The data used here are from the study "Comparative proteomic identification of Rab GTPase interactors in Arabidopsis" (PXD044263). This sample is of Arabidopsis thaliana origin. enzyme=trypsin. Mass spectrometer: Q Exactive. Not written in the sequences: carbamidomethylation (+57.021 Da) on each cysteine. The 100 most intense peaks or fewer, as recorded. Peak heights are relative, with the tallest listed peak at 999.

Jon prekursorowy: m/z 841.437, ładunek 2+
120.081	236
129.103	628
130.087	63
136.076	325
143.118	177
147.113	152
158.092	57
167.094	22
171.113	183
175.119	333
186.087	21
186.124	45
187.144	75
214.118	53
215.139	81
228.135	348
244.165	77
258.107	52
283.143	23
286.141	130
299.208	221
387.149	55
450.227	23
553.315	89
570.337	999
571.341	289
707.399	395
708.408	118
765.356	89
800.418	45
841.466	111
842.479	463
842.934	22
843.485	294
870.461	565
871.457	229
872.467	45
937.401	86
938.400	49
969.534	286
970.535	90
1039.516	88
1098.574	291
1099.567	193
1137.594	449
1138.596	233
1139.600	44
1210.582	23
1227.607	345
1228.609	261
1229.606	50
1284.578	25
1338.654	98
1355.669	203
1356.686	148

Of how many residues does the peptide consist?
The peptide is 15 residues long.

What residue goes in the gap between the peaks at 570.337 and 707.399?
Peak-to-peak difference 137.062; matches histidine (H), residue mass 137.059.

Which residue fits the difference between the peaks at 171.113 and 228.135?
The difference is 57.022, which corresponds to glycine (G), residue mass 57.021.

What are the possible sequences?
1. IGGVQEEVYHPNALR | 99%

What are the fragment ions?
175.119 -> y1; 570.337 -> y5; 707.399 -> y6; 870.461 -> y7; 969.534 -> y8; 1098.574 -> y9; 1227.607 -> y10; 1355.669 -> y11; 171.113 -> b2; 228.135 -> b3; 158.092 -> y1-NH3; 553.315 -> y5-NH3; 1210.582 -> y10-NH3; 1338.654 -> y11-NH3; 143.118 -> a2; 186.087 -> internal NA; 214.118 -> internal GGV; 258.107 -> internal QE; 283.143 -> internal PNA; 387.149 -> internal QEE; 136.076 -> imm Y; 571.341 -> y5 iso1; 708.408 -> y6 iso1; 871.457 -> y7 iso1; 872.467 -> y7 iso2; 970.535 -> y8 iso1; 1228.609 -> y10 iso1; 1229.606 -> y10 iso2

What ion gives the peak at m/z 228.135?
m/z 228.135 is assigned as b3, that is, the first 3 residues (IGG), charge 1+.

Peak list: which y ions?
y1, y5, y6, y7, y8, y9, y10 and y11.

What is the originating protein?
Aquaporin TIP1-2 (TIP1-2, Q41963), residues 8 to 22.